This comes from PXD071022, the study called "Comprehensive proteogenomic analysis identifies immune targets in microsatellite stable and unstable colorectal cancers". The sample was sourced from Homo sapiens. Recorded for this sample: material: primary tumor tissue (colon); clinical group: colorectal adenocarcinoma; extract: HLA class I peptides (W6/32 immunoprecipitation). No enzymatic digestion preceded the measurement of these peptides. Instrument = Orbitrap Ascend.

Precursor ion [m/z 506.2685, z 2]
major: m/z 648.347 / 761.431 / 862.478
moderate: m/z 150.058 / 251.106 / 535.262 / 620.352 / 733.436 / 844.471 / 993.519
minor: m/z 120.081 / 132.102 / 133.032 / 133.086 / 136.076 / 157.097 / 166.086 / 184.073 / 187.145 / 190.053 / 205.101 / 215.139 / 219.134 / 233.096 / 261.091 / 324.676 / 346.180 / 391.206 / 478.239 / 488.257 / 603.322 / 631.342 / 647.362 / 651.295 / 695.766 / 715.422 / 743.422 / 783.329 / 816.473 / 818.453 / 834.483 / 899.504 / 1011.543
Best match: YSRAGLTLM, 60% or YSRAGLLTM, 30%
Two adjacent residues could be the other way round.
Peaks accounted for, assuming the first: 150.058 y1 | 761.431 y7 | 478.239 b4 | 535.262 b5 | 648.347 b6 | 324.676 b6^2 | 862.478 b8 | 346.180 y3-H2O | 743.422 y7-H2O | 844.471 b8-H2O | 620.352 a6 | 834.483 a8 | 187.145 LT-CO internal | 215.139 LT internal | 136.076 immonium Y